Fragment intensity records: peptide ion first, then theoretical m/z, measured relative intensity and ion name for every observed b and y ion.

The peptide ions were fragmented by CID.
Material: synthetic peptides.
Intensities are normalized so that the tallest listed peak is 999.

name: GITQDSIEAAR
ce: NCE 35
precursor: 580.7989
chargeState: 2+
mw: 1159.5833
mzs: [171.113, 175.119, 246.156, 272.160, 280.164, 317.193, 381.193, 400.219, 445.222, 446.236, 495.746, 515.246, 552.288, 559.320, 602.278, 646.352, 715.362, 761.379, 844.405, 889.437, 915.442, 986.479, 990.485]
intensities: [15, 29, 64, 57, 1, 104, 4, 38, 65, 223, 999, 105, 12, 115, 49, 201, 96, 303, 78, 129, 58, 68, 114]
annotation: ["b2", "y1", "y2", "b3", "y5++", "y3", "y7++", "b4", "y8++", "y4", "y9++", "b5", "y10++", "y5", "b6", "y6", "b7", "y7", "b8", "y8", "b9", "b10", "y9"]

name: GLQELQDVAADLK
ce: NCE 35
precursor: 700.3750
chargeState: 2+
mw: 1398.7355
mzs: [260.197, 299.171, 366.200, 375.224, 428.214, 430.230, 446.261, 517.298, 541.298, 551.293, 615.322, 616.366, 669.357, 671.864, 731.393, 784.384, 859.452, 883.452, 954.489, 972.536, 1025.526, 1101.579, 1140.553, 1229.637, 1253.637, 1342.721]
intensities: [205, 79, 21, 373, 203, 72, 543, 906, 631, 999, 899, 462, 509, 429, 742, 369, 943, 626, 444, 490, 455, 439, 312, 57, 275, 2]
annotation: ["y2", "b3", "y7++", "y3", "b4", "y8++", "y4", "y5", "b5", "y10++", "y11++", "y6", "b6", "y12++", "y7", "b7", "y8", "b8", "b9", "y9", "b10", "y10", "b11", "y11", "b12", "y12"]

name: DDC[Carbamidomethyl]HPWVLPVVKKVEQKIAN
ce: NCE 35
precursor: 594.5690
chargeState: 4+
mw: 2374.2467
mzs: [204.098, 223.142, 231.061, 287.171, 310.519, 313.105, 317.182, 353.217, 386.240, 391.092, 401.227, 406.145, 419.263, 445.277, 451.614, 455.679, 465.274, 482.911, 489.308, 512.221, 522.331, 525.610, 528.151, 529.322, 558.633, 560.748, 573.336, 578.856, 584.357, 601.647, 610.282, 616.708, 625.203, 628.390, 644.333, 659.816, 662.395, 676.917, 702.378, 715.738, 723.864, 724.726, 733.459, 754.081, 787.911, 801.446, 811.283, 837.445, 910.351, 924.559, 929.541, 993.088, 1023.435, 1030.043, 1057.636, 1086.585, 1120.488, 1122.104, 1130.617, 1156.705, 1219.556, 1352.826, 1465.910]
intensities: [4, 1, 12, 1, 2, 2, 6, 4, 8, 14, 9, 16, 6, 22, 753, 85, 19, 1, 90, 140, 17, 8, 66, 53, 21, 37, 43, 93, 17, 8, 9, 122, 9, 78, 8, 23, 56, 999, 26, 151, 6, 38, 58, 34, 9, 20, 50, 5, 336, 19, 15, 1, 136, 1, 8, 1, 1, 1, 1, 1, 3, 1, 1]
annotation: ["y2", "y4++", "b2", "y5++", "y8+++", "b5++", "y3", "y9+++", "y10+++", "b3", "y7++", "b6++", "y11+++", "y4", "y12+++", "b7++", "y8++", "b12+++", "y13+++", "b8++", "y14+++", "b13+++", "b4", "y9++", "b14+++", "b9++", "y5", "y10++", "y15+++", "b15+++", "b10++", "y16+++", "b5", "y11++", "b16+++", "b11++", "y17+++", "y12++", "y6", "y18+++", "b12++", "b18+++", "y13++", "y19+++", "b13++", "y7", "b6", "b14++", "b7", "y16++", "y8", "y17++", "b8", "b17++", "y9", "b18++", "b9", "b19++", "y19++", "y10", "b10", "y12", "y13"]

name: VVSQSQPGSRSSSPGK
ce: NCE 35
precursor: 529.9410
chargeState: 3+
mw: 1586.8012
mzs: [199.144, 204.134, 286.176, 301.187, 359.696, 388.219, 403.212, 414.235, 431.723, 475.251, 480.249, 501.267, 513.770, 544.278, 562.283, 587.794, 629.325, 644.318, 651.823, 692.844, 695.339, 718.384, 721.355, 726.378, 744.874, 783.400, 805.416, 870.432, 959.490, 1026.533, 1087.549, 1200.597, 1287.629]
intensities: [50, 1, 7, 2, 1, 1, 1, 6, 2, 1, 71, 5, 3, 18, 2, 61, 13, 2, 40, 1, 999, 1, 1, 1, 19, 1, 1, 1, 1, 1, 1, 1, 1]
annotation: ["b2", "y2", "b3", "y3", "y7++", "y4", "y8++", "b4", "y9++", "y5", "y10++", "b5", "b10++", "y11++", "y6", "y12++", "b6", "b13++", "y13++", "b14++", "y14++", "y7", "b15++", "b7", "y15++", "b8", "y8", "b9", "y10", "b10", "y11", "b12", "b13"]

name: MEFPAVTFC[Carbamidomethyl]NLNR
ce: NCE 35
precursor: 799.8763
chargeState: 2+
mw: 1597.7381
mzs: [261.090, 289.162, 402.246, 408.159, 412.198, 505.212, 512.256, 516.289, 576.249, 596.301, 669.835, 675.317, 676.320, 734.356, 776.365, 823.388, 923.433, 924.436, 1023.504, 1083.464, 1094.541, 1191.594, 1197.507, 1310.591, 1338.662, 1424.634, 1467.705]
intensities: [94, 23, 20, 169, 5, 19, 18, 54, 47, 655, 999, 372, 210, 42, 126, 225, 61, 737, 166, 33, 64, 711, 13, 38, 71, 27, 4]
annotation: ["b2", "y2", "y3", "b3", "y6++", "b4", "y8++", "y4", "b5", "y10++", "y11++", "b6", "y5", "y12++", "b7", "y6", "b8", "y7", "y8", "b9", "y9", "y10", "b10", "b11", "y11", "b12", "y12"]

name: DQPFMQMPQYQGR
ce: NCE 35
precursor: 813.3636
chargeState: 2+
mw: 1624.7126
mzs: [232.140, 244.093, 341.146, 360.199, 440.211, 488.214, 504.240, 523.262, 569.760, 619.254, 643.294, 651.321, 691.821, 747.313, 748.374, 755.850, 878.354, 879.414, 975.406, 1007.473, 1103.465, 1138.513, 1266.528, 1285.582, 1382.634, 1394.587, 1451.608]
intensities: [3, 5, 3, 18, 1, 19, 28, 27, 2, 53, 3, 9, 999, 78, 322, 28, 150, 191, 5, 108, 15, 62, 20, 11, 66, 31, 5]
annotation: ["y2", "b2", "b3", "y3", "y7++", "b4", "y8++", "y4", "y9++", "b5", "y10++", "y5", "y11++", "b6", "y6", "y12++", "b7", "y7", "b8", "y8", "b9", "y9", "b10", "y10", "y11", "b11", "b12"]

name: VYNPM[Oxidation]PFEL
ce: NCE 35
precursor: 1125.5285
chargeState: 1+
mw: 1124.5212
mzs: [377.182, 408.213, 505.266, 621.270, 652.301, 718.323, 749.354, 863.397, 865.391, 994.434, 1026.460]
intensities: [7, 9, 256, 226, 49, 22, 999, 314, 93, 437, 21]
annotation: ["b3", "y3", "y4", "b5", "y5", "b6", "y6", "y7", "b7", "b8", "y8"]

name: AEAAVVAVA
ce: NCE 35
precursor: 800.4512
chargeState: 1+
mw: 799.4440
mzs: [272.124, 343.161, 359.229, 442.230, 458.297, 529.334, 541.298, 600.372, 612.335, 711.404, 729.414]
intensities: [6, 5, 2, 42, 2, 1, 96, 3, 391, 999, 5]
annotation: ["b3", "b4", "y4", "b5", "y5", "y6", "b6", "y7", "b7", "b8", "y8"]

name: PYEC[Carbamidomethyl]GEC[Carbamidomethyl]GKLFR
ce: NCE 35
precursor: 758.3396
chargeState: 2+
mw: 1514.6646
mzs: [261.123, 322.187, 390.166, 435.271, 455.234, 483.745, 541.208, 550.197, 563.366, 563.760, 597.750, 607.218, 620.388, 628.282, 671.284, 709.813, 736.261, 780.419, 896.291, 909.461, 953.313, 966.483, 1081.408, 1126.513, 1194.492, 1255.556, 1341.560, 1418.619]
intensities: [202, 198, 310, 364, 7, 39, 15, 160, 341, 341, 10, 50, 366, 766, 20, 999, 277, 665, 75, 197, 31, 848, 250, 983, 123, 593, 176, 70]
annotation: ["b2", "y2", "b3", "y3", "y7++", "y8++", "b9++", "b4", "y4", "y9++", "b10++", "b5", "y5", "y10++", "b11++", "y11++", "b6", "y6", "b7", "y7", "b8", "y8", "b9", "y9", "b10", "y10", "b11", "y11"]